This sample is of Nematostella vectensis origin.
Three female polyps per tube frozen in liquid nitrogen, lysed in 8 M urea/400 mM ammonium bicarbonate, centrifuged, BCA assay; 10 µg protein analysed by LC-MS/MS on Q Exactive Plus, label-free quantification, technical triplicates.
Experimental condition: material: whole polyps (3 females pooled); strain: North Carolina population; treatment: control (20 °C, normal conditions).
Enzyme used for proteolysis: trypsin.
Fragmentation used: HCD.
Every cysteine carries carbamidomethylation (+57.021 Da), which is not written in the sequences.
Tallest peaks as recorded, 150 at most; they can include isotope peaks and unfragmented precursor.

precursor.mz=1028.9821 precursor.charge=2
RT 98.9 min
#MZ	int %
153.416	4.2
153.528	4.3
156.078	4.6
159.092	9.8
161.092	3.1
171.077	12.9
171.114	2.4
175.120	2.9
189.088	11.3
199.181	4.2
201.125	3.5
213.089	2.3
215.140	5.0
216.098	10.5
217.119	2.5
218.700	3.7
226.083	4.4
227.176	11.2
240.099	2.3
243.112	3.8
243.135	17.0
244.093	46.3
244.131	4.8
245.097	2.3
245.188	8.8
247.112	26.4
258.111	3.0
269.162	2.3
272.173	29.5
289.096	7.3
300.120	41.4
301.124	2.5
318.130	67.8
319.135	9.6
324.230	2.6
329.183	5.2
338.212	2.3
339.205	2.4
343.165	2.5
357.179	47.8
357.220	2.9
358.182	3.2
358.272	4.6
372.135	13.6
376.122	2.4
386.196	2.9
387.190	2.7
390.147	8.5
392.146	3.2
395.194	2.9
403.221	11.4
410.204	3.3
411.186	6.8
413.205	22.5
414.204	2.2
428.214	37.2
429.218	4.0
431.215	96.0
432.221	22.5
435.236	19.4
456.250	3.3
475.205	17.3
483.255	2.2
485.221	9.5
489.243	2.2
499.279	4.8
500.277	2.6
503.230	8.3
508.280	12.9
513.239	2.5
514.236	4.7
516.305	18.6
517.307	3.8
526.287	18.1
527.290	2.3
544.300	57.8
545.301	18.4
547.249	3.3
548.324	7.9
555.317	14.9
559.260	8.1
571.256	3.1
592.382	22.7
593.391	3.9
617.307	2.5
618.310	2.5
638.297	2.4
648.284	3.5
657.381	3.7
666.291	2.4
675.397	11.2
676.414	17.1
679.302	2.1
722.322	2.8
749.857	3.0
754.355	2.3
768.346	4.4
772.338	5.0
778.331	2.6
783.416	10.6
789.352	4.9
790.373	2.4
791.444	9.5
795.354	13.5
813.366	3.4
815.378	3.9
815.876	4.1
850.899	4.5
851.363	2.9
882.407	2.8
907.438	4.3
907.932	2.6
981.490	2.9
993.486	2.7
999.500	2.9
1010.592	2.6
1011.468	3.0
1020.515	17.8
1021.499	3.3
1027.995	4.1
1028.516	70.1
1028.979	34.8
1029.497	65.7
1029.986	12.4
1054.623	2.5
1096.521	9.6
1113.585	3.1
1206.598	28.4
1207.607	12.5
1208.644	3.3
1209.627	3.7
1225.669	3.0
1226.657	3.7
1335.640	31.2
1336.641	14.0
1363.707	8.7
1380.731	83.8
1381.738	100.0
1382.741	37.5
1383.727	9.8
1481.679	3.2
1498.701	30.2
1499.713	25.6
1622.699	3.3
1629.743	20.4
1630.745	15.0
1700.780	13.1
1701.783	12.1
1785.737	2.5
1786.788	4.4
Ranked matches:
  NELAMYEWNDDKLYPR, confident, 99%
PTMs: none
Formula: C92H133N23O29S
Monoisotopic mass: 2055.9360 Da
Error: +6.6 ppm
Cleavages seen: 13 of 15
Neutral mass: 2055.950 Da
Order not shown by the fragments: N1-E2, N9-D10
What each peak is: {"159.092": "imm. W", "175.120": "y1", "216.098": "a2", "226.083": "b2-H2O", "244.093": "b2", "245.097": "b2 isotope", "272.173": "y2", "329.183": "a3", "357.179": "b3", "358.182": "b3 isotope", "410.204": "b4-H2O", "411.186": "b4-NH3", "428.214": "b4", "429.218": "b4 isotope", "435.236": "y3", "548.324": "y4", "559.260": "b5", "676.414": "y5", "722.322": "b6", "749.857": "y11^2", "791.444": "y6", "815.378": "y12^2", "815.876": "y12^2 isotope", "850.899": "y13^2", "851.363": "b7", "907.438": "y14^2", "907.932": "y14^2 isotope", "1020.515": "y8", "1028.979": "precursor^2", "1206.598": "y9", "1207.607": "y9 isotope", "1335.640": "y10", "1336.641": "y10 isotope", "1481.679": "y11-NH3", "1498.701": "y11", "1499.713": "y11 isotope", "1629.743": "y12", "1630.745": "y12 isotope", "1700.780": "y13", "1701.783": "y13 isotope"}